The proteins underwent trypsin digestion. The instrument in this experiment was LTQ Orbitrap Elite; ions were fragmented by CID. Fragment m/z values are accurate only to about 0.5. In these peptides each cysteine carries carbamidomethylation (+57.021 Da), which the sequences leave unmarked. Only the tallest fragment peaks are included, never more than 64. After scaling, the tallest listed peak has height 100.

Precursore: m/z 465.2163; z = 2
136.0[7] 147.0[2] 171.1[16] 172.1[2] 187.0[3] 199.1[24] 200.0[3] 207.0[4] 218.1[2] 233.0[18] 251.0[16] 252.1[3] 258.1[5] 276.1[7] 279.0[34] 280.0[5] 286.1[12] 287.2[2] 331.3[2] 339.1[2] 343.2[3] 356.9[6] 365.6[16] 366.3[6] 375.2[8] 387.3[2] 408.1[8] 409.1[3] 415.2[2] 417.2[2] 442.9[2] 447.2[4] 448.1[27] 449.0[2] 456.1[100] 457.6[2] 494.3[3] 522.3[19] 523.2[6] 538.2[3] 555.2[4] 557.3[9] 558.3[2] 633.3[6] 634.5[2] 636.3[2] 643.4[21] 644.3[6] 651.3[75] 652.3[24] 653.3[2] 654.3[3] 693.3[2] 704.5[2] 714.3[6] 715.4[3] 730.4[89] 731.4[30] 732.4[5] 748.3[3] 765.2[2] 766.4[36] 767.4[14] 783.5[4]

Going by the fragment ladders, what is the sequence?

The neutral mass is 928.418 Da for the 2+ precursor at m/z 465.2163.

Starting from water plus a proton (19.018), the y series reads from the C-terminus:
y1 147.0: +128.0 = K/Q
y2 276.1: +129.1 = E
y3 375.2: +99.1 = V
y4 522.3: +147.1 = F
y5 651.3: +129.0 = E
y6 766.4: +115.1 = D
From the last y ion to the intact peptide (MH+): 163.0 = Y

Take a proton (1.007) as the start and read the b series from the N-terminus:
b2 279.0: +278.0 = a gap consistent with D + Y, or F + M, or M + M(+15.99)
b3 408.1: +129.1 = E
b4 555.2: +147.1 = F
b5 654.3: +99.1 = V
(MH+ - H2O) less the final b ion: 257.1 = a gap consistent with A + W, or C(+57.02) + P, or E + K/Q, or R + T

Match: YDEFVEK, calculated mass 928.418 Da. Note that the steps do not separate K from Q.

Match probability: 99%
Peak assignments:
* 456.1 = precursor-H2O++
* 651.3 = y5+
* 766.4 = y6+
* 279.0 = b2+
* 652.3 = y5+ isotope
* 522.3 = y4+
* 251.0 = a2+
* 767.4 = y6+ isotope
* 375.2 = y3+
* 408.1 = b3+
* 276.1 = y2+
* 633.3 = y5-H2O+
* 523.2 = y4+ isotope
* 258.1 = y2-H2O+
* 555.2 = b4+
* 654.3 = b5+
* 748.3 = y6-H2O+
* 147.0 = y1+
* 765.2 = b6-H2O+
* 634.5 = y5-H2O+ isotope